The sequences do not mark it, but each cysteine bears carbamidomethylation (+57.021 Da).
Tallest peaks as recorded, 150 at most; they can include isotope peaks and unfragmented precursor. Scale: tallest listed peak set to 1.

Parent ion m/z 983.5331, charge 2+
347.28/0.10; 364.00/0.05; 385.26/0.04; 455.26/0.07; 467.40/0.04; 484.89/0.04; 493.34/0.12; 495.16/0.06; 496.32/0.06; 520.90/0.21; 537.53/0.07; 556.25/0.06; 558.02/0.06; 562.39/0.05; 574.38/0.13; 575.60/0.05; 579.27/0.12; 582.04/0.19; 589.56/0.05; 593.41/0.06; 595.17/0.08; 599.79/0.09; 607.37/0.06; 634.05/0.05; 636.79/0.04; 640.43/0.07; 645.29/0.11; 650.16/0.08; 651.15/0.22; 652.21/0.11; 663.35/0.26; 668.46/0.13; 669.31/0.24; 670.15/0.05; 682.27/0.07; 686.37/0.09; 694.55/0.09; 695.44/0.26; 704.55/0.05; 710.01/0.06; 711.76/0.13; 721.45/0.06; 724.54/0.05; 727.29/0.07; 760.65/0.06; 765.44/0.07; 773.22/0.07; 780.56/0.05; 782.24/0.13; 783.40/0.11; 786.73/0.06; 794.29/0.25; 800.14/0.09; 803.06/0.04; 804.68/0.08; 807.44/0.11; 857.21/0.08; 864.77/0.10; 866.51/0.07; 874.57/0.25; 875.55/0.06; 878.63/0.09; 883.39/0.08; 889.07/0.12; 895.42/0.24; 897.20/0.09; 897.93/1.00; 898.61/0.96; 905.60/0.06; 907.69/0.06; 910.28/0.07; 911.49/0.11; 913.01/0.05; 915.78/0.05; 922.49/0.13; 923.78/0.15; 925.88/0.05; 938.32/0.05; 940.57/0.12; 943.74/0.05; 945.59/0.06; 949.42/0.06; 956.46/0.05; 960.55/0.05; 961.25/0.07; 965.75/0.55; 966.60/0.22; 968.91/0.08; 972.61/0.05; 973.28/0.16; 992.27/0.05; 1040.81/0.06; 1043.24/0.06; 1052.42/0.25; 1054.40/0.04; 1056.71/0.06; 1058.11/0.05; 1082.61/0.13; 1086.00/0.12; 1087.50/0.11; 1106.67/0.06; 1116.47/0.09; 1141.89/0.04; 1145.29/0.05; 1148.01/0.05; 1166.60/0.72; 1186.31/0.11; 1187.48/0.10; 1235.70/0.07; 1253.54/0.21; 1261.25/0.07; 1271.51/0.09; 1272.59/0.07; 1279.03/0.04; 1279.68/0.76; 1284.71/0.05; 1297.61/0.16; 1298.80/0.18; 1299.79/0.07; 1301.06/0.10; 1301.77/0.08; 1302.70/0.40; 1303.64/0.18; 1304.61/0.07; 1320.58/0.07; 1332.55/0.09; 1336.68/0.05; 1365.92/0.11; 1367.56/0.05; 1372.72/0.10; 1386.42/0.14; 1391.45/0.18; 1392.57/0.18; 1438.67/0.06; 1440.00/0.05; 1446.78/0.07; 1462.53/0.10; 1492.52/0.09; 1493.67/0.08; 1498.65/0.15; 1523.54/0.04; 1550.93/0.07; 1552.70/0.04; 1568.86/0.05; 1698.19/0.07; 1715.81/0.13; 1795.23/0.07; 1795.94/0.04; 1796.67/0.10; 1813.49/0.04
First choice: SLSNATIINEEVLNAMLK(+6) (very high)
Modified residues: a heavy SILAC label on K18 | Calculated monoisotopic mass: 1965.0548 Da | Order taken from the database: S1-L2, S3-T6, A15-K18
What each peak is: y11 at 1279.68 | y10 at 1166.60 | y6 at 695.44 | y9 at 1052.42 | y7 at 794.29 | b7-H2O at 669.31 | b12-H2O at 1253.54 | y5 at 582.04 | y12 at 1392.57 | b14 at 1498.65 | b6 at 574.38 | b8-H2O at 782.24 | b8 at 800.14 | b12 at 1271.51 | y16(2+) at 883.39 | b12 M+1 at 1272.59 | b5-H2O at 455.26 | b6-H2O at 556.25 | b13-NH3 at 1367.56 | b15-NH3 at 1552.70 | b17-H2O at 1795.94

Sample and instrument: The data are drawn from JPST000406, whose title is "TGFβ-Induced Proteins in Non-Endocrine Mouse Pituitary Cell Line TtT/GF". In terms of species, the sample is from Mus musculus. The enzyme used for digestion was trypsin. For these measurements the instrument was LTQ Orbitrap. Fragment m/z values are accurate only to about 0.5.